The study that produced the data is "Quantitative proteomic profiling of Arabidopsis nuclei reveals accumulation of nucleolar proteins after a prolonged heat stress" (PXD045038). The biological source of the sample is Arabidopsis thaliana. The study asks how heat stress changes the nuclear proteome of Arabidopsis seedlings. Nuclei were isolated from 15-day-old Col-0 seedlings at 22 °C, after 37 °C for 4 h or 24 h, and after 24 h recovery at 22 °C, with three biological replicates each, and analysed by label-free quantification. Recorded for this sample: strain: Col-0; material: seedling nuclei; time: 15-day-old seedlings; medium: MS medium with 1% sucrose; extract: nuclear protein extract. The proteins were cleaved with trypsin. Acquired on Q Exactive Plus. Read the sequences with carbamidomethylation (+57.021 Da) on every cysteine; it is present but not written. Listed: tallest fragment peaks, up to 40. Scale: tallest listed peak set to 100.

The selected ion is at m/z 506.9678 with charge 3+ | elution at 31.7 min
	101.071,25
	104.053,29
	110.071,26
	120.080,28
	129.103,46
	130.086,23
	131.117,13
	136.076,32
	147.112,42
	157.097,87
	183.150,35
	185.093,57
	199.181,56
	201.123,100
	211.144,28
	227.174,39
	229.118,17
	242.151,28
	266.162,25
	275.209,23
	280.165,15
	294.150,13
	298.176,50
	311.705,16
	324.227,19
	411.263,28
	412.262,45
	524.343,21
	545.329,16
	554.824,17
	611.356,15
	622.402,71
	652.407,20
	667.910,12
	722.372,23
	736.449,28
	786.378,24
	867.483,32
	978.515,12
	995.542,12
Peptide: SPLLLQMNPIHKK
Probability: 99%
Modifications: none
Elemental formula: C69H119N19O17S
Precursor mass error: +4.2 ppm
Bond coverage: 10 of 12
Observed mass: 1517.882 Da
Order not fixed by the main ion series: S1-P2, P9-I10
Labelled peaks:
- imm Q, 101.071
- imm M, 104.053
- imm H, 110.071
- y1-H2O, 129.103
- y1-NH3, 130.086
- y1, 147.112
- a2, 157.097
- internal PL-CO, 183.150
- b2, 185.093
- internal LL-CO, 199.181
- internal PL, 211.144
- internal LL, 227.174
- internal LQ, 242.151
- internal HK, 266.162
- y2, 275.209
- b3-H2O, 280.165
- b3, 298.176
- y5++, 311.705
- internal PLL, 324.227
- b4, 411.263
- y3, 412.262
- b5, 524.343
- y9++, 554.824
- y10++, 611.356
- y5, 622.402
- b6, 652.407
- y11++, 667.910
- y6, 736.449
- y7, 867.483
- y8-NH3, 978.515
- y8, 995.542